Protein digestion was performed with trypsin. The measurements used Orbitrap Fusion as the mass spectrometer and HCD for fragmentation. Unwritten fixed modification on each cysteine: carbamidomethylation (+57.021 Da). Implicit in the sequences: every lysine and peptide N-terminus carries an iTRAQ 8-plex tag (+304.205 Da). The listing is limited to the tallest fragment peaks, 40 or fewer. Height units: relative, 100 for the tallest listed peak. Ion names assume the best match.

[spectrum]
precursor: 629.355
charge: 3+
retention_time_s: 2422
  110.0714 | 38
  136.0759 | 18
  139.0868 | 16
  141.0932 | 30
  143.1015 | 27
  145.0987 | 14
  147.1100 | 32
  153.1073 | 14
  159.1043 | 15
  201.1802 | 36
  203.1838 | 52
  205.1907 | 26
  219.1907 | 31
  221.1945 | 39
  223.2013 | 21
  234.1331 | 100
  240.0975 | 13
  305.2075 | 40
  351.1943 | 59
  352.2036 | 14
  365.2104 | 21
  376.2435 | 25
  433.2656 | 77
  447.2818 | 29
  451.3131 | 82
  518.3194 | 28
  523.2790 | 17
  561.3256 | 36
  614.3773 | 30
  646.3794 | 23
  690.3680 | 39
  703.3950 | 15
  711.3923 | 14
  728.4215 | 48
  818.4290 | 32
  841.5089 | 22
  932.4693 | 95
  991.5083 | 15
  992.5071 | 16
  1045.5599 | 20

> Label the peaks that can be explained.
y1 451.31 | y2 614.38 | y3 728.42 | y4 841.51 | b1 433.27 | b2 561.33 | b3 690.37 | b4 818.43 | b5 932.47 | b6 1045.56 | y3-NH3 711.39 | imm(Y) 136.08

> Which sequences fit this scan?
QQEQNIINYK
P(correct): 99%
Alternative assignments: nothing close

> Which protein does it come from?
Actinin alpha 3 (ACTN3, A0A5G2QU26), residues 690 to 699; it is shared, with other genes numbering 13.

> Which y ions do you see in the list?
y1, y2, y3 and y4.